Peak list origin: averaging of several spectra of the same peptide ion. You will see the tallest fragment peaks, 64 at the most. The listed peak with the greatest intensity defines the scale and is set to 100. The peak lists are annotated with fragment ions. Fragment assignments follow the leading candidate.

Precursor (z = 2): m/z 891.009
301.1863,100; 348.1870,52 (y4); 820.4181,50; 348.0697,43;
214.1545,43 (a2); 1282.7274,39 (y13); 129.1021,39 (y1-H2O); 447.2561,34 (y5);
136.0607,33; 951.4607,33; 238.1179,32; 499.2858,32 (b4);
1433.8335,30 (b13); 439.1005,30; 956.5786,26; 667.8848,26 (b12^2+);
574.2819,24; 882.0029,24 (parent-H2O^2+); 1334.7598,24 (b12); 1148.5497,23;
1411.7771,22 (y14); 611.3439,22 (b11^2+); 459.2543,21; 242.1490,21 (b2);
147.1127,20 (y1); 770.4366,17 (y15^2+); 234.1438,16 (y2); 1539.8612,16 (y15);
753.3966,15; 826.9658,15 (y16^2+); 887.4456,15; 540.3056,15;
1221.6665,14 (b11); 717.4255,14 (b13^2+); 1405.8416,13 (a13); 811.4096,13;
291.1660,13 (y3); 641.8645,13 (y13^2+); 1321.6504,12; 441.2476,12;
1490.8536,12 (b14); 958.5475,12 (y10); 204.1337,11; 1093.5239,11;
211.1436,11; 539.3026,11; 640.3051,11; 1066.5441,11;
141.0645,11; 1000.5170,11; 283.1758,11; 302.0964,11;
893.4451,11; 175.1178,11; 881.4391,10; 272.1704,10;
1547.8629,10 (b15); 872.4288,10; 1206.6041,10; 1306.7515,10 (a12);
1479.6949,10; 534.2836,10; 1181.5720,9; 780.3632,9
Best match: (cam)-ALKEPARPMVAIVGGSK (99%)
Modified residues: carbamidomethylation on the N-terminus
Molecular formula: C78H137N23O22S
Cleavages seen: 11 of 16
Order not fixed by the main ion series: P5-R7, P8-A11

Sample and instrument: Species of origin: Escherichia coli. Which fragmentation method? HCD.